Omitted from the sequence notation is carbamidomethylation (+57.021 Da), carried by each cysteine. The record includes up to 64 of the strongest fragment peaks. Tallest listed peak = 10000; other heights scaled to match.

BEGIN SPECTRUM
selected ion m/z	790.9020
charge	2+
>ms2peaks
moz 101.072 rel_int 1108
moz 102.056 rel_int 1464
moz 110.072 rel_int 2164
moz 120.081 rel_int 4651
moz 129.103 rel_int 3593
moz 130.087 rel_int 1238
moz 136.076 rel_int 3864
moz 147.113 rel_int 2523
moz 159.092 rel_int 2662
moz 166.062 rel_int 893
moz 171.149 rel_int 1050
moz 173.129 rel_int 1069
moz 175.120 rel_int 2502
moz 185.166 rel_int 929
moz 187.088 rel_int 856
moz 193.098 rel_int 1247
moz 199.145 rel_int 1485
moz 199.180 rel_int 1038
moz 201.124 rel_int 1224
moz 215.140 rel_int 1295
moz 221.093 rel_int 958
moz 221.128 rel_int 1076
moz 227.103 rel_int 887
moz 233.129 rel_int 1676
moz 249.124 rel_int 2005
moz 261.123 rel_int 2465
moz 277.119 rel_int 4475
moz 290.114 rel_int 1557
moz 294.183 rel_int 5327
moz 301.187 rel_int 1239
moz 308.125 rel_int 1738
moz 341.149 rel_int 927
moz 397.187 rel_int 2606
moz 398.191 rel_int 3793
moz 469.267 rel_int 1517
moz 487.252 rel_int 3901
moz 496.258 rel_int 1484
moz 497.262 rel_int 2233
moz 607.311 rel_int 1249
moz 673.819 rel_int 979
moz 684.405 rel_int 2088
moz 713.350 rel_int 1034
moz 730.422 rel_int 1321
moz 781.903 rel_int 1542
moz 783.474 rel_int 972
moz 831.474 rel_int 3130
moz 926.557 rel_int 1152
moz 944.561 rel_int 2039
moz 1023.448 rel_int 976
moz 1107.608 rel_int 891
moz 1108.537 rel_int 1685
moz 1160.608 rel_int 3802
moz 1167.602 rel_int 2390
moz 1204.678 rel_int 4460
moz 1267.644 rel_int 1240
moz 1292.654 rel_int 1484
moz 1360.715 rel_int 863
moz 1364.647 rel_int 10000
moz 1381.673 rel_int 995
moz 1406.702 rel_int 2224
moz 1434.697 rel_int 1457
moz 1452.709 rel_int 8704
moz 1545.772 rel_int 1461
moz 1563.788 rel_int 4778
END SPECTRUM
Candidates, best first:
1. GYSLPEPIQLLNAK and a calcium ion in place of two protons (+37.947 Da), position not fixed by the fragments | 0.40
2. another sequence or form | 0.60
Fragment assignments: 101.072 (immonium Q), 129.103 (y1-H2O), 130.087 (y1-NH3), 136.076 (immonium Y), 147.113 (y1), 193.098 (a2), 201.124 (y2-NH3), 221.093 (b2), 290.114 (b3-H2O), 308.125 (b3), 781.903 (prec-H2O^2), 1023.448 (b9), 1160.608 (y10), 1360.715 (y12), 1406.702 (a13), 1434.697 (b13)

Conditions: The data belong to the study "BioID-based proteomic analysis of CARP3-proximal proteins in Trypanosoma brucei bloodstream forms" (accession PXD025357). Organism(s): Trypanosoma brucei. Experimental condition: material: cells; time: bloodstream form. enzyme=trypsin. Data were collected on Q Exactive. Peaks come from MaxQuant's processed lists, in which most multiply charged fragments are given as 1+.